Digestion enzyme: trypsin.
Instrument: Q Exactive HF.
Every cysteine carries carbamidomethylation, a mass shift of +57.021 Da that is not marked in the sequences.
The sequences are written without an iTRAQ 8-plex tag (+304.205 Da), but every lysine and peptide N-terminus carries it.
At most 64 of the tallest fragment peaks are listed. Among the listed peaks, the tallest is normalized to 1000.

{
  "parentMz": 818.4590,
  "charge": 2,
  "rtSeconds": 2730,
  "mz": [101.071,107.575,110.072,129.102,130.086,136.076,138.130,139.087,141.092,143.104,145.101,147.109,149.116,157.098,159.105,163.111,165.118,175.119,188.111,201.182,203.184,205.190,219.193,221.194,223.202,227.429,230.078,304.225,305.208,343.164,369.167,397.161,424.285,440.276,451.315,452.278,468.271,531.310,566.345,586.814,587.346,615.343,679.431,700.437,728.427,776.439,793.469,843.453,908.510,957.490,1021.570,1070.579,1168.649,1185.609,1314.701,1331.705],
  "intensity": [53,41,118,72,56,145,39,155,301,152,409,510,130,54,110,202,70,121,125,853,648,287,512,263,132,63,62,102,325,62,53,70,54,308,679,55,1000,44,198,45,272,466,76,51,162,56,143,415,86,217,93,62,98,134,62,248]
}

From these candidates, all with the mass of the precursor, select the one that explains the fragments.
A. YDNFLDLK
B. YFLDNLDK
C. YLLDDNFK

The answer is B. Matched b and y ion counts: 6 for A, 14 for B and 4 for C.

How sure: almost certain, 99%
Peak identities:
ion	m/z
y1	451.315
y2	566.345
y3	679.431
y4	793.469
y5	908.510
y6	1021.570
y7	1168.649
b1	468.271
b2	615.343
b3	728.427
b4	843.453
b5	957.490
b6	1070.579
b7	1185.609
y4-NH3	776.439
a1	440.276
a2	587.346
a3	700.437
int. DN	230.078
Y immonium	136.076